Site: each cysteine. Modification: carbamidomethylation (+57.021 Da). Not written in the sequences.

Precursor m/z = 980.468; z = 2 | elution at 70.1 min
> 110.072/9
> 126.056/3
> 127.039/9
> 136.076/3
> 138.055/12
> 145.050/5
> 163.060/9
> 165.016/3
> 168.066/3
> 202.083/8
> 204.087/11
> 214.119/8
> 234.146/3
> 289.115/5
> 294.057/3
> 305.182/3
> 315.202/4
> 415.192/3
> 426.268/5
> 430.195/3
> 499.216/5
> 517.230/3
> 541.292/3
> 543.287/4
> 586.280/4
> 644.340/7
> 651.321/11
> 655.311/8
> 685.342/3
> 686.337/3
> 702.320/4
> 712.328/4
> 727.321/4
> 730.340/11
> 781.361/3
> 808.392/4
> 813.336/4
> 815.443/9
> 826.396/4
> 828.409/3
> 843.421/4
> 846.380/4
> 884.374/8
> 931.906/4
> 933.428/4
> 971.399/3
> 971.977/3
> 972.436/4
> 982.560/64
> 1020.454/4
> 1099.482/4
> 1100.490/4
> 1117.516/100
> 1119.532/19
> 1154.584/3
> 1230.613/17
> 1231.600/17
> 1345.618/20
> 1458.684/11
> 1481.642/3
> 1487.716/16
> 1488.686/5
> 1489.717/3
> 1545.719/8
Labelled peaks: 234.146 [y2 +SK] | 305.182 [y3 +A] | 543.287 [y5 +TH] | 644.340 [y6 +T] | 846.380 [y8 +SD] | 933.428 [y9 +S] | 1020.454 [y10 +S] | 1117.516 [y11 +P] | 1230.613 [y12 +L] | 1345.618 [y13 +D] | 1458.684 [y14 +L] | 1545.719 [y15 +S] | 214.119 [b2 +VN] | 415.192 [b4 +SN] | 730.340 [b7 +SLD] | 843.421 [b8 +L] | 1099.482 [y11-H2O] | 1100.490 [y11-NH3] | 712.328 [b7-H2O] | 826.396 [b8-NH3] | 202.083 [NS internal] | 289.115 [SNS internal] | 430.195 [NSLD internal] | 110.072 [imm(H)]
Sequence: VNSNSLDLPSSSDTTHASK (confidence 99%)
Modifications: none
Theoretical neutral mass: 1958.9181 Da
Bond coverage: 13 of 18
Organism: Homo sapiens
Neutral mass: 1958.921 Da
Order taken from the database: V1-N2, S3-N4, S12-D13, T15-H16, S18-K19

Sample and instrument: Source species: Homo sapiens. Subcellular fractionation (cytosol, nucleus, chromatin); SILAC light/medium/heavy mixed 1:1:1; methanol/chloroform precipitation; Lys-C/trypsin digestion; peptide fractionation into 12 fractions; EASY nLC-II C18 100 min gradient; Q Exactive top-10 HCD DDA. Recorded for this sample: material: cultured cells; method: SILAC triplex (light, medium, heavy), Q Exactive HCD DDA; mixed cell types: embryonic stem cells, embryonic stem cell-derived MSC, bone marrow-derived MSC; extract: nuclear protein fraction; fraction: 4. Enzyme used for proteolysis: trypsin. Fragmentation mode: HCD.